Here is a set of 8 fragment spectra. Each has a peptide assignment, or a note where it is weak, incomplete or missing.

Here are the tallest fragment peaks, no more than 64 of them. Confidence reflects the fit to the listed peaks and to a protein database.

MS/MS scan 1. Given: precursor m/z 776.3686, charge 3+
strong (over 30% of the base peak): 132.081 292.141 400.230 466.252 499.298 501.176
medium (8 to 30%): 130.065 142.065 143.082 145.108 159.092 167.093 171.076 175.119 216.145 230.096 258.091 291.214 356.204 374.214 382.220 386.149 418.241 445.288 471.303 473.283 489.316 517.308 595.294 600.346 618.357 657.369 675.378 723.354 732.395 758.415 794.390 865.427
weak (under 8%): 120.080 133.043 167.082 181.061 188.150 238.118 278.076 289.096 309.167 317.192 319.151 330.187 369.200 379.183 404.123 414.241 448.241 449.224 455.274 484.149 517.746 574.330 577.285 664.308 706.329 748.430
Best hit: [iTRAQ4plex]-ATTVTGTPC[Carbamidomethyl]QDWAAQEPH[Carbamidomethyl]R, strong
Modified residues: an iTRAQ 4-plex tag on the N-terminus, carbamidomethylation on C9 and carbamidomethylation on H18; Theoretical neutral mass: 2326.0882 Da; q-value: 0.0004; Source protein: Plasminogen (PLG, P00747); Protein positions: 494-512; Protein's organism: Homo sapiens
Marked peaks: imm. C(cam) = 133.043; internal AA = 143.082; intact tag = 145.108; imm. W = 159.092; y1 = 175.119; a1 = 188.150; b1 = 216.145; internal PC[Carbamidomethyl]-CO = 230.096; internal PC[Carbamidomethyl] = 258.091; internal C[Carbamidomethyl]Q = 289.096; internal PH[Carbamidomethyl] = 292.141; b2 = 317.192; y2 = 369.200; internal PC[Carbamidomethyl]Q = 386.149; b3-H2O = 400.230; internal C[Carbamidomethyl]QD = 404.123; b3 = 418.241; y3-H2O = 448.241; y3-NH3 = 449.224; y3 = 466.252; a4 = 489.316; b4-H2O = 499.298; internal PC[Carbamidomethyl]QD = 501.176; b4 = 517.308; y8-NH3(2+) = 517.746; y4-H2O = 577.285; y4 = 595.294; b5-H2O = 600.346; b5 = 618.357; b6-H2O = 657.369; b6 = 675.378; y5-NH3 = 706.329; y5 = 723.354; b7-H2O = 758.415; y6 = 794.390; y7 = 865.427

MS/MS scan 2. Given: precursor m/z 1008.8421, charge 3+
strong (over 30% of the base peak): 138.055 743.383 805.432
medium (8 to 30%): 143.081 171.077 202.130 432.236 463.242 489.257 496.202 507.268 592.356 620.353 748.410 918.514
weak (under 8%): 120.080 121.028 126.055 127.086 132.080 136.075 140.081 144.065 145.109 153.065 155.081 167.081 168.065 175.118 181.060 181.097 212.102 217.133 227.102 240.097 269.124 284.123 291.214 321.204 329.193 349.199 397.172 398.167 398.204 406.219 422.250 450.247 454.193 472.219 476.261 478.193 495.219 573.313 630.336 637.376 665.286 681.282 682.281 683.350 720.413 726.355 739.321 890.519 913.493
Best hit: [iTRAQ4plex]-GFTGLQGLP[Oxidation]GP[Oxidation]P[Oxidation]GPNGEQGSAGIP[Oxidation]GPFGPR, very weak or [iTRAQ4plex]-GFTGLQGLP[Oxidation]GPP[Oxidation]GP[Oxidation]NGEQGSAGIP[Oxidation]GPFGPR, very weak
Marked peaks (best match): imm. F = 120.080; internal GP-CO = 127.086; internal P[Oxidation]G-CO = 143.081; intact tag = 145.109; internal GP = 155.081; internal P[Oxidation]G = 171.077; y1 = 175.118; b1 = 202.130; internal PN = 212.102; internal P[Oxidation]P[Oxidation] = 227.102; internal GPN = 269.124; internal P[Oxidation]GP[Oxidation] = 284.123; a2 = 321.204; y3 = 329.193; b2 = 349.199; internal P[Oxidation]GP[Oxidation]P[Oxidation] = 397.172; internal PNGE = 398.167; a3 = 422.250; b3-H2O = 432.236; b3 = 450.247; internal P[Oxidation]GP[Oxidation]P[Oxidation]G = 454.193; internal P[Oxidation]GPFG = 472.219; y4 = 476.261; b4-H2O = 489.257; internal P[Oxidation]P[Oxidation]GPN = 495.219; b4 = 507.268; y5 = 573.313; a5 = 592.356; b5 = 620.353; y6 = 630.336; a6 = 720.413; y7-NH3 = 726.355; y7 = 743.383; b6 = 748.410; b7 = 805.432; a8 = 890.519; y9 = 913.493; b8 = 918.514

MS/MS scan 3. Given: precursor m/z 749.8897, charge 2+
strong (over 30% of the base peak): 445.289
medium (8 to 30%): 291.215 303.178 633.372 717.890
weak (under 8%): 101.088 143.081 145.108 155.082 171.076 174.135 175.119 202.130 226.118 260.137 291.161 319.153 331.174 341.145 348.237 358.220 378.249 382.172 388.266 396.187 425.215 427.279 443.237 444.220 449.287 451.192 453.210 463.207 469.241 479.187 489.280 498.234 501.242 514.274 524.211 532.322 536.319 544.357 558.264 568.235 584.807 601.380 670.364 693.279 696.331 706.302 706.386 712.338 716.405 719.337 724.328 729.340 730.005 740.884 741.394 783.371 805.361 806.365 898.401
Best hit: [iTRAQ4plex]-GEP[Oxidation]GGPGADGVPGK[iTRAQ4plex], strong
Modified residues: an iTRAQ 4-plex tag on the N-terminus, oxidation on P3 and an iTRAQ 4-plex tag on K14; Theoretical neutral mass: 1497.7667 Da; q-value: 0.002; Source protein: Collagen alpha-1(III) chain (COL3A1, P02461); Protein positions: 744-757; Protein's organism: Homo sapiens
Marked peaks: internal P[Oxidation]G-CO = 143.081; intact tag = 145.108; internal GP = 155.082; internal P[Oxidation]G = 171.076; a1 = 174.135; b1 = 202.130; internal PGA = 226.118; y1 = 291.215; a2 = 303.178; b2 = 331.174; internal PGAD = 341.145; y2 = 348.237; internal P[Oxidation]GGPG = 382.172; y3-H2O = 427.279; b3 = 444.220; y3 = 445.289; internal P[Oxidation]GGPGA = 453.210; b4 = 501.242; y4 = 544.357; b5 = 558.264; y12(2+) = 584.807; y5 = 601.380; b7 = 712.338; y6 = 716.405; prec-H2O(2+) = 740.884; b8 = 783.371; b9 = 898.401

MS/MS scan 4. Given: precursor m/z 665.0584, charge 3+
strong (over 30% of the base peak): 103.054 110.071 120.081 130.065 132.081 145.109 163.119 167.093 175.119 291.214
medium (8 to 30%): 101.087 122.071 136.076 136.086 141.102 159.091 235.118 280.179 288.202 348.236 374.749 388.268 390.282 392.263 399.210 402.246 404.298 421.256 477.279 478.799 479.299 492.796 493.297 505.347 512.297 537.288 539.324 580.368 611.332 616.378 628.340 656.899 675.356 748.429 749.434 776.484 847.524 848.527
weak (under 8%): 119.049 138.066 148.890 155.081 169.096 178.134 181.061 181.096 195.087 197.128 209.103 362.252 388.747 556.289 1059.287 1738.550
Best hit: [iTRAQ4plex]-K[iTRAQ4plex]YPVAHFIDQTLK[iTRAQ4plex] as its M+1 isotope, very strong
Modified residues: an iTRAQ 4-plex tag on the N-terminus, an iTRAQ 4-plex tag on K1 and an iTRAQ 4-plex tag on K13; Theoretical neutral mass: 1991.1570 Da; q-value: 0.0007; Source protein: Plasma protease C1 inhibitor (SERPING1, P05155); Protein positions: 329-341; Protein's organism: Homo sapiens
Marked peaks: imm. H = 110.071; imm. F = 120.081; imm. Y = 136.076; intact tag = 145.109; y1 = 291.214; b4(2+) = 388.747; y2 = 404.298; b6(2+) = 492.796; b6(2+) isotope = 493.297; y3 = 505.347; b2 = 580.368; y4-NH3 = 616.378; y5 = 748.429; y5 isotope = 749.434; b4 = 776.484; b5 = 847.524; b5 isotope = 848.527

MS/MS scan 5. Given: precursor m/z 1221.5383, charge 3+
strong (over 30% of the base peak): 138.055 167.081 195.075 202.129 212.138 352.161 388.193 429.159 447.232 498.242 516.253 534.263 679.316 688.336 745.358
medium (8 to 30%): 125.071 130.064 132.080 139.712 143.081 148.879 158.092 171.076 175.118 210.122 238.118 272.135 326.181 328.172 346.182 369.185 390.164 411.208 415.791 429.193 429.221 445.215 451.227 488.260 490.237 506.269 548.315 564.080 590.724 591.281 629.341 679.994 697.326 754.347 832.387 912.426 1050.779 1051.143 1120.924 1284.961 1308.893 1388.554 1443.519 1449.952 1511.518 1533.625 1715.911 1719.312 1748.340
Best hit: [iTRAQ4plex]-GGSTSYGTGSETESPRNPSSAGSWNSGSSGPGSTGN[Deamidated]R, weak or [iTRAQ4plex]-GGSTSYGTGSETESPRNPSSAGSWNSGSSGPGSTGNR as its M+1 isotope, very weak
Marked peaks (best match): y1-NH3 = 158.092; y1 = 175.118; b1 = 202.129; y2-H2O = 272.135; b3-H2O = 328.172; b3 = 346.182; b4-H2O = 429.221; b4 = 447.232; a5 = 506.269; b5-H2O = 516.253; b5 = 534.263; b6-H2O = 679.316; b6 = 697.326; b7 = 754.347; b9 = 912.426

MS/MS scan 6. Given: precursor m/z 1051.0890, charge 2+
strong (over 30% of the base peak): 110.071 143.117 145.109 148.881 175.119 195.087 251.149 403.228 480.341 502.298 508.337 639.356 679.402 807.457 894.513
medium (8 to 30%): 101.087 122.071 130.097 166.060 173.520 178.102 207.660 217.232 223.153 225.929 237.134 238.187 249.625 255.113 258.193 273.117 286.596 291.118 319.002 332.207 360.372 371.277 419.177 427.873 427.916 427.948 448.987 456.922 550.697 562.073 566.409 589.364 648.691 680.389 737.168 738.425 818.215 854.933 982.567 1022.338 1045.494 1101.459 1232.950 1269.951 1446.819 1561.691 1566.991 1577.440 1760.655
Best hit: [iTRAQ4plex]-IIHGNQIATN[Deamidated]GVVHVIDR, strong
Modified residues: an iTRAQ 4-plex tag on the N-terminus and deamidation on N10; Theoretical neutral mass: 2100.1562 Da; Source protein: Periostin (POSTN, Q15063); Protein positions: 211-228; Protein's organism: Homo sapiens
Marked peaks: imm. H = 110.071; intact tag = 145.109; y1 = 175.119; b1 = 258.193; y2-NH3 = 273.117; b2 = 371.277; y3 = 403.228; a3 = 480.341; y4 = 502.298; b3 = 508.337; y5 = 639.356; b5 = 679.402; y6 = 738.425; b6 = 807.457; y8 = 894.513

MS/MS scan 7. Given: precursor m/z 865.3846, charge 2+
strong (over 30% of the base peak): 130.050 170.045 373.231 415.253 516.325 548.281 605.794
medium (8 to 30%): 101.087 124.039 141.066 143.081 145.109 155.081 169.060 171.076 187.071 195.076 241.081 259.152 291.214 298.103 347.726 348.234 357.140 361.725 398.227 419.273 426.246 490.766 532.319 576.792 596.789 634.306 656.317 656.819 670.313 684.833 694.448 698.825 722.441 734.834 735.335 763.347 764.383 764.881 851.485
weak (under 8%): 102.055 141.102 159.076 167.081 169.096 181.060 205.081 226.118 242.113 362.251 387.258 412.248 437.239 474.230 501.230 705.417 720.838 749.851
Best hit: unidentified

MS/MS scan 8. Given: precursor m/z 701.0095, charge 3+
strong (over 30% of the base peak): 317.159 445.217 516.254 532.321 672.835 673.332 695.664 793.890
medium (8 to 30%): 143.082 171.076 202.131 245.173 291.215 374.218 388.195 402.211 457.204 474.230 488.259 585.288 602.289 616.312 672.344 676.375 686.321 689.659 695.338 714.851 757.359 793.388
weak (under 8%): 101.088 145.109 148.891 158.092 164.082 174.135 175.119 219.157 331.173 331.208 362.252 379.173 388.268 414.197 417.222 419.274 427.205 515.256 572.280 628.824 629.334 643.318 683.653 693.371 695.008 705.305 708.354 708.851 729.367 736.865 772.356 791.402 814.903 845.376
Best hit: [iTRAQ4plex]-GDAGAP[Oxidation]GAP[Oxidation]GGK[iTRAQ4plex]GDAGAP[Oxidation]GER, moderate
Marked peaks: internal P[Oxidation]G-CO = 143.082; intact tag = 145.109; y1-NH3 = 158.092; internal P[Oxidation]G = 171.076; a1 = 174.135; y1 = 175.119; b1 = 202.131; b2 = 317.159; b3 = 388.195; a4 = 417.222; b4-H2O = 427.205; b4 = 445.217; y4-NH3 = 457.204; y4 = 474.230; a5 = 488.259; b5 = 516.254; y6 = 602.289; y12(2+) = 616.312; b12(2+) = 628.824; internal P[Oxidation]GGK[iTRAQ4plex]GD = 672.344; y13(2+) = 672.835; y7 = 673.332; b7 = 686.321; prec-H2O(3+) = 695.008; prec-NH3(3+) = 695.338; y14(2+) = 708.354; y14(2+) isotope = 708.851; b14(2+) = 714.851; a8 = 729.367; y15(2+) = 736.865; b8 = 757.359; y16(2+) = 793.388; y16(2+) isotope = 793.890; y9 = 845.376

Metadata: Source species: Homo sapiens. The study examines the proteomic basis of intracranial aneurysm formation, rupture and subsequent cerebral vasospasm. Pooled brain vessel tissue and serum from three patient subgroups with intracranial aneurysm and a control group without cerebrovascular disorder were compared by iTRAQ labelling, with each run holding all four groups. Sample details: material: brain vessel tissue; groups in itraq mix: control and three intracranial aneurysm subgroups (pooled). Cleavage enzyme: trypsin. Instrument used: LTQ Orbitrap. Fragmentation used: HCD.